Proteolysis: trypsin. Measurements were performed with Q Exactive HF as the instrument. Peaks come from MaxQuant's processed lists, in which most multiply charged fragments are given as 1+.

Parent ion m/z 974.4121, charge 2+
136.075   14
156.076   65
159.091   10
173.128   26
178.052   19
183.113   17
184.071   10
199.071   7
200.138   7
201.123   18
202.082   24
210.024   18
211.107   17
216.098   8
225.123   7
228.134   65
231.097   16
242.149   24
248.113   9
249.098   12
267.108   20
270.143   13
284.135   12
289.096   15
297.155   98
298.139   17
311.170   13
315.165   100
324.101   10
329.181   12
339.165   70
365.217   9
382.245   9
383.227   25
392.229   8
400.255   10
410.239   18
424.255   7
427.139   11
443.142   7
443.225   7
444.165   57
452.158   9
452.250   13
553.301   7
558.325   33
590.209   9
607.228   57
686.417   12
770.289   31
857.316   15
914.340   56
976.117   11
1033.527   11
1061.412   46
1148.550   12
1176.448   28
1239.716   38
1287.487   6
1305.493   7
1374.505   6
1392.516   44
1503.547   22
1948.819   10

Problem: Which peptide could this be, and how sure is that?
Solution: INSLQSEDFGSYYC(cam)QH
Conf.: almost certain
Alternative assignments: none in contention

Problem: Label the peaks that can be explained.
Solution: 315.165 = b3; 297.155 = b3-H2O; 228.134 = b2; 156.076 = y1; 444.165 = y3; 607.228 = y4; 914.340 = y7; 1061.412 = y8; 1392.516 = y11; 770.289 = y5; 1176.448 = y9; 173.128 = int SL-CO; 242.149 = int LQ; 202.082 = int NS; 1503.547 = y12-NH3; 267.108 = y2-NH3; 201.123 = int SL; 410.239 = b4-H2O; 211.107 = b2-NH3; 183.113 = int SL-H2O; 298.139 = b3-NH3; 857.316 = y6; 289.096 = int C(cam)Q; 136.075 = Imm-Y; 311.170 = int SLQ-H2O; 284.135 = y2; 329.181 = int SLQ; 427.139 = y3-NH3; 324.101 = int YC(cam); 184.071 = int NS-H2O; 452.158 = int YC(cam)Q; 216.098 = int QS; 443.225 = int NSLQ; 1305.493 = y10; 200.138 = a2; 1374.505 = y11-H2O

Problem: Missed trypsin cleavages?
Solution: Missed sites: 0.

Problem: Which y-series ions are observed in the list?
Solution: y1, y2, y3, y4, y5, y6, y7, y8, y9, y10 and y11.